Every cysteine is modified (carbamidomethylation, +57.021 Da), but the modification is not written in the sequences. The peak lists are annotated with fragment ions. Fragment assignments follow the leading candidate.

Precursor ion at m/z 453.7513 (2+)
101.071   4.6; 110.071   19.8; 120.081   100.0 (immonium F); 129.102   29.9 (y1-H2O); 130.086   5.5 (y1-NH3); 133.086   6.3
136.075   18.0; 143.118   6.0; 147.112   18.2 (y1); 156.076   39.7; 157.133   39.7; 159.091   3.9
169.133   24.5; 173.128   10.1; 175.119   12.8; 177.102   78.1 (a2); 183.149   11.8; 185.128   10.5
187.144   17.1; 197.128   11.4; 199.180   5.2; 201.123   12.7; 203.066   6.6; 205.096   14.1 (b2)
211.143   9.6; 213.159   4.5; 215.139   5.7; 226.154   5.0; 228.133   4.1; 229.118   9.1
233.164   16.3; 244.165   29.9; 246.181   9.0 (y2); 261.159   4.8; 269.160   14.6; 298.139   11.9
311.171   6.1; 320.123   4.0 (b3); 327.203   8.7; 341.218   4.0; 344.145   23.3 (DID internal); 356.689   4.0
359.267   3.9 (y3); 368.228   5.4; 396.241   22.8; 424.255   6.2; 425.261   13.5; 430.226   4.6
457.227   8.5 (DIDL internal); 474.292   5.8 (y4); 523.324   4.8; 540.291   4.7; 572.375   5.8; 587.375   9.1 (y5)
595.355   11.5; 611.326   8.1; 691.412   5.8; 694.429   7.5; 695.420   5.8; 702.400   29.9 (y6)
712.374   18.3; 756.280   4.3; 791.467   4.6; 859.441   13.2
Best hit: GFDIDLVK
Confidence: 99%
Elemental formula: C42H67N9O13
Monoisotopic mass: 905.4858 Da
Precursor mass error: +2.4 ppm
Intensity explained: 38%
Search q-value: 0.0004
Observed mass: 905.488 Da
Residues whose order the peaks leave open: G1-F2
Probable co-eluting peptide: ALDSLFTADHIR/3 at m/z 453.57, with 175.119: y1, 185.128: b2, 425.261: y3, 540.291: y4, 611.326: y5, 712.374: y6, 859.441: y7

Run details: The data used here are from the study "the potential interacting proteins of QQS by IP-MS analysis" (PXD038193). The sample was sourced from Arabidopsis thaliana. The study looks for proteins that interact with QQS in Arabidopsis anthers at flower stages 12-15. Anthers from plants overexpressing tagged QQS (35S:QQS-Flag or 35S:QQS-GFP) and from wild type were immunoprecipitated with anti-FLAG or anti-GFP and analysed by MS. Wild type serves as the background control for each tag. The sample: material: anthers; time: flower stage 12-15; genotype: QQS overexpression (35S:QQS-GFP); extract: anti-GFP immunoprecipitation. The protease used was trypsin. Tandem mass spectra were obtained on LTQ by means of HCD fragmentation.